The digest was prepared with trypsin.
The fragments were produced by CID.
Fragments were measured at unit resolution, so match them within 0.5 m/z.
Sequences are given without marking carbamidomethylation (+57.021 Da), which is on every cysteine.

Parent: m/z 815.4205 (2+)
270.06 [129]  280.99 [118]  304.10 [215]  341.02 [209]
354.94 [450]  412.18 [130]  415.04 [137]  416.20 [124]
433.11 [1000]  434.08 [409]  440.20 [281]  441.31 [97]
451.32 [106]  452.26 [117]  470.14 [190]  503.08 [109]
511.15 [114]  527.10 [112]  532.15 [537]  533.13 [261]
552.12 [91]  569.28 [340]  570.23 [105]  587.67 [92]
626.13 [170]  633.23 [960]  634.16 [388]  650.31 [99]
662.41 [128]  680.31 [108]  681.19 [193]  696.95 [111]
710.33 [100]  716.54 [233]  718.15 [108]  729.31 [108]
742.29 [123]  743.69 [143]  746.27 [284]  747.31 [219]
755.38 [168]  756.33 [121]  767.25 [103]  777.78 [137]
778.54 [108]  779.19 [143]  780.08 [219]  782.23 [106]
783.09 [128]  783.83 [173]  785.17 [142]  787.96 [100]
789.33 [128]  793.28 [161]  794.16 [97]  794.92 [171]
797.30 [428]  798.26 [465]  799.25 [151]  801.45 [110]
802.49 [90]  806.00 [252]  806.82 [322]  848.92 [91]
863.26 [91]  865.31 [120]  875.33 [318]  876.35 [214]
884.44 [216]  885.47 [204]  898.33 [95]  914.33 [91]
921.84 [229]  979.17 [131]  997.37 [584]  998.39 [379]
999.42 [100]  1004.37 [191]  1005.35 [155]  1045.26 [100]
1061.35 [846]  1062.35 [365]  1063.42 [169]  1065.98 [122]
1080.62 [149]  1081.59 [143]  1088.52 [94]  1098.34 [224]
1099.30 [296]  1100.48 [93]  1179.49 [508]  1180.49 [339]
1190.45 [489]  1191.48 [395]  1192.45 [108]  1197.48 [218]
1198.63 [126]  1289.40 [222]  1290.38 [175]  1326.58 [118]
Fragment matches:
304.10	y2
433.11	y3
532.15	y4
633.23	y5
746.27	y6
875.33	y7
1004.37	y8
1061.35	y9
1190.45	y10
1289.40	y11
270.06	b3
341.02	b4
440.20	b5
569.28	b6
755.38	b8
997.37	b10
1197.48	b12
1326.58	b13
729.31	y6-NH3
1179.49	b12-H2O
412.18	a5
434.08	y3 iso1
441.31	b5 iso1
570.23	b6 iso1
634.16	y5 iso1
876.35	y7 iso1
998.39	b10 iso1
1005.35	y8 iso1
1062.35	y9 iso1
1180.49	b12-H2O iso1
1191.48	y10 iso1
1198.63	b12 iso1
1290.38	y11 iso1
Candidate: VVAAVEGEELTVEER (98%)
Mods: none; Theoretical neutral mass: 1628.8257 Da; Precursor mass error: +0.4 ppm; Share of listed intensity explained: 51%; Bonds covered: 11 of 14